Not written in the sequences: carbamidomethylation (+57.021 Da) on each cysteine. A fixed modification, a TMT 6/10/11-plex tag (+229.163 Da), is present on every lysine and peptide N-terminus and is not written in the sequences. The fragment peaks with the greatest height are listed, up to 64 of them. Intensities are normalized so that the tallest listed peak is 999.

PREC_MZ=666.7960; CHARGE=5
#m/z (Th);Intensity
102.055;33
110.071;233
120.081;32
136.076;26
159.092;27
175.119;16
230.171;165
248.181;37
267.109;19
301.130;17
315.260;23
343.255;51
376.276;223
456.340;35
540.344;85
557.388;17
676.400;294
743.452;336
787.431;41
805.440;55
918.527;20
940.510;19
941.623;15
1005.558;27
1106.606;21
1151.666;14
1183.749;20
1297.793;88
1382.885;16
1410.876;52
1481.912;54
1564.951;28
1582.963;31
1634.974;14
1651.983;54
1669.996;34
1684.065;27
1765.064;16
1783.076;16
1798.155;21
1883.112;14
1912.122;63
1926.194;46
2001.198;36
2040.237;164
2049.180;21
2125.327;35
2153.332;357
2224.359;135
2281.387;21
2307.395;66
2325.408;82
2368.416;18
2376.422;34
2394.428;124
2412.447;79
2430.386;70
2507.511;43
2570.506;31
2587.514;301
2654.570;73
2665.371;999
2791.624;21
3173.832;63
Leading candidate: IITADPKKELENLATSLEHYK
Confidence: almost certain, 99%
Mods: only the fixed ones
Chemical formula: C140[13C]16H257N31[15N]4O43
Calculated mass: 3328.9418 Da
Mass error: +0.6 ppm
Bonds covered: 15 of 20
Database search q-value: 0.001
Source protein: KIF-binding protein (KIFBP, Q96EK5)
Position in protein: 557-577
Organism: Homo sapiens
Observed mass: 3328.944 Da
Order not shown by the fragments: A4-D5, P6-E9, L10-E11
What each peak is:
m/z 102.055: imm(E)
m/z 110.071: imm(H)
m/z 136.076: imm(Y)
m/z 230.171: whole tag
m/z 267.109: internal EH
m/z 301.130: internal HY
m/z 315.260: a1
m/z 343.255: b1
m/z 376.276: y1
m/z 456.340: b2
m/z 557.388: b3
m/z 676.400: y3
m/z 743.452: b5
m/z 787.431: y4-H2O
m/z 805.440: y4
m/z 918.527: y5
m/z 941.623: internal PKKE
m/z 1005.558: y6
m/z 1106.606: y7
m/z 1183.749: internal PKKELE
m/z 1684.065: b9
m/z 1926.194: b11
m/z 2040.237: b12
m/z 2125.327: a13
m/z 2153.332: b13
m/z 2224.359: b14
m/z 2307.395: b15-H2O
m/z 2325.408: b15
m/z 2394.428: b16-H2O
m/z 2412.447: b16
m/z 2507.511: b17-H2O
m/z 2570.506: y16-NH3
m/z 2587.514: y16
m/z 2654.570: b18
m/z 2791.624: b19

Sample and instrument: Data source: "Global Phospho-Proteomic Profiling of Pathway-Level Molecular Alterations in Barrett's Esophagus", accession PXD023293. Sample origin: Homo sapiens. Recorded for this sample: material: esophageal biopsy; multiplexed: Barrett's esophagus, paired adjacent normal and non-Barrett's control biopsies. Protein digestion was performed with trypsin. Spectra from Q Exactive HF-X. The software merged each recognised isotope cluster into one peak at charge 1.